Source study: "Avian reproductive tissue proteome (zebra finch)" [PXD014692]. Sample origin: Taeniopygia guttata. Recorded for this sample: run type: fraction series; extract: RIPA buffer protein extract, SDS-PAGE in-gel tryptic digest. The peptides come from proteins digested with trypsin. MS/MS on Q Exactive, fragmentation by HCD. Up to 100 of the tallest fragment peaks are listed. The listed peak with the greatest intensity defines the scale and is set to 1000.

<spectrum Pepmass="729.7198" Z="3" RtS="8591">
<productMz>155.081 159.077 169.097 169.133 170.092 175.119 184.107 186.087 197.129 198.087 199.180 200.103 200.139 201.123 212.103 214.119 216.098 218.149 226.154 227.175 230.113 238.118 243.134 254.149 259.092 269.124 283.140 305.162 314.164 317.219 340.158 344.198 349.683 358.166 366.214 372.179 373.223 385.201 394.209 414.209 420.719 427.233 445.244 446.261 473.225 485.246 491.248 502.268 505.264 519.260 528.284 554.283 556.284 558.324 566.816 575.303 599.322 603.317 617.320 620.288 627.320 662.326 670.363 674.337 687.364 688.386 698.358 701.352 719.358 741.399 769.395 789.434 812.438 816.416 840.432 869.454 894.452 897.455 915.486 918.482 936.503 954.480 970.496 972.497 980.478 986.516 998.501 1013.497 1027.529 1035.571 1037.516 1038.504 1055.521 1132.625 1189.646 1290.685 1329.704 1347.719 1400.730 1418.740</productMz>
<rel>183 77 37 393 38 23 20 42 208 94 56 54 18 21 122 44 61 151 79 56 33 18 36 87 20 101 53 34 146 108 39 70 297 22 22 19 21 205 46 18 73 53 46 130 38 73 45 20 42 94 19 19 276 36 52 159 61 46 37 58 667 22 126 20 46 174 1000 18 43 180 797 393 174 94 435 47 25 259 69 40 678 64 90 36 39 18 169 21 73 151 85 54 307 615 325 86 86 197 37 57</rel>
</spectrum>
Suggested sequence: RGEAAAAAAAGTGPVFTLEEVAK, probability 0.99
PTMs: none | Elemental formula: C95H155N27O32 | Calculated monoisotopic mass: 2186.1331 Da | Precursor mass error: +2.0 ppm | Explained intensity: 87% | Bond coverage: 18 of 22 | Protein match: Cytochrome b5 type B (LOC100219971, A0A674GLL8) | Observed mass: 2186.138 Da | Residues whose order the peaks leave open: R1-A4, A22-K23
Ions assigned: 698.358 b8, 769.395 b9, 936.503 y8, 627.320 b7, 1132.625 y10, 840.432 b10, 169.133 internal PV-CO, 789.434 y7, 1189.646 y11, 1055.521 b13, 349.683 b8++, 556.284 b6, 897.455 b11, 197.129 internal PV, 385.201 b9++, 1347.719 y13, 155.081 internal GP, 741.399 a9, 812.438 a10, 688.386 y6, 998.501 b12, 575.303 y5, 218.149 y2, 1035.571 y9, 314.164 b7++, 446.261 y4, 670.363 a8, 212.103 internal AGT-H2O, 317.219 y3, 198.087 internal GTG-H2O, 519.260 b13-H2O++, 254.149 internal GPV, 1290.685 y12, 1329.704 y13-H2O, 1037.516 b13-H2O, 159.077 internal GT, 485.246 b5, 1027.529 a13, 420.719 b10++, 344.198 internal PVF, 599.322 a7, 216.098 internal GTG, 1418.740 y14, 200.103 internal AAG, 1038.504 b13-NH3, 566.816 y10++, 869.454 a11, 445.244 internal PVFT, 491.248 internal FTLE, 214.119 internal AAA, 473.225 internal TLEE, 617.320 b15-H2O++, 1400.730 y14-H2O, 243.134 internal LE, 558.324 internal PVFTL, 305.162 b7-H2O++, 230.113 internal AGT, 201.123 y2-NH3, 259.092 internal EE, 372.179 internal LEE, 414.209 b4, 200.139 y2-H2O